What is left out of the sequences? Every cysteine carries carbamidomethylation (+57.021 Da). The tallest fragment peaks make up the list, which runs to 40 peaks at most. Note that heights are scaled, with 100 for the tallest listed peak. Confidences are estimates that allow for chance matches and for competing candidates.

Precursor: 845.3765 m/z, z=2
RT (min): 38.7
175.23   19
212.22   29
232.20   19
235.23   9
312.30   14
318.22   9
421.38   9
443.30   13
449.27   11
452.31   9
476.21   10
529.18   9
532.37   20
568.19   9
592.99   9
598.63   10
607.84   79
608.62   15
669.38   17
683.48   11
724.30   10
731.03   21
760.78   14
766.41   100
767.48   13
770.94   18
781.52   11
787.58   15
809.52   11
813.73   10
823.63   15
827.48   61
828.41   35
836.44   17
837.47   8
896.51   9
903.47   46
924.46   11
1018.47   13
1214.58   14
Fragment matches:
175.23 y1 +R
232.20 y2 +G
532.37 y6
669.38 y7 +H
766.41 y8 +P
903.47 y9 +H
452.31 y9(2+)
1018.47 y10 +D
1214.58 y12 +PV
607.84 y12(2+)
731.03 y14(2+) +MN[Deamidated]
476.21 b5
924.46 b9
443.30 y9-18(2+)
212.22 b3-18
836.44 p-18(2+)
767.48 y8 13C
Peptide: GTAMN[Deamidated]PVDHPHGGGEGR
ID confidence: probable, 95%
Alternatives: none found
Calculated mass: 1688.7325 Da; Intensity explained: 58%; Bonds covered: 9 of 16; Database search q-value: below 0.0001; Measured neutral mass: 1688.738 Da

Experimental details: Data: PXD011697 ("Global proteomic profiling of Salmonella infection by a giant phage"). Organism of origin: Salmonella phage SPN3US. Recorded for this sample: material: cells; medium: M9CA medium with glucose. The protease used was trypsin. Analysis was carried out on Orbitrap Fusion Lumos. Fragment masses are of low resolution, good to about 0.5 m/z.